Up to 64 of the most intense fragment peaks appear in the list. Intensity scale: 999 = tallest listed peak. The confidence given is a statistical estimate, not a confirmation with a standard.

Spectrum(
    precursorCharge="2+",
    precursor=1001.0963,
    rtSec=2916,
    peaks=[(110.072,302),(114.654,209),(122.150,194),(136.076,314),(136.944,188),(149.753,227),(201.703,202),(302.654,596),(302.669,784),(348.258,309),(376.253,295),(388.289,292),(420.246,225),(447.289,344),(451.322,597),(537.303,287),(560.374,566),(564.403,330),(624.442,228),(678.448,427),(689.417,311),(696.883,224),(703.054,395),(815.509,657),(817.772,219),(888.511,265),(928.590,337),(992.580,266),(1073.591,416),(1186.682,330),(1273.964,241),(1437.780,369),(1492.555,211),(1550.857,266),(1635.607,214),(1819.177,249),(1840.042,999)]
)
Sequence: [+304.2071]-AALEAQNALHNIK[+304.2071], 99%
Calculated mass: 2000.1664 Da; Error: +5.8 ppm; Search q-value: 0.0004; Protein: CUGBP Elav-like family member 2 (Celf2, Q9Z0H4); Residues whose order the peaks leave open: A5-Q6, N7-A8
What each peak is: 110.07: immonium H, 348.26: a1, 376.25: b1, 447.29: b2, 451.32: y1, 560.37: b3, 564.40: y2, 678.45: y3, 689.42: b4, 815.51: y4, 888.51: b6, 928.59: y5, 992.58: precursor-NH3²⁺, 1073.59: b8, 1186.68: b9, 1437.78: b11, 1550.86: b12

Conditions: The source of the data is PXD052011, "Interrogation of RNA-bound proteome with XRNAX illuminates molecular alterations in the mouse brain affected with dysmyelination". Sample species: Mus musculus. Proteins were proteolysed with trypsin. MS/MS on Q Exactive HF-X, fragmentation by HCD.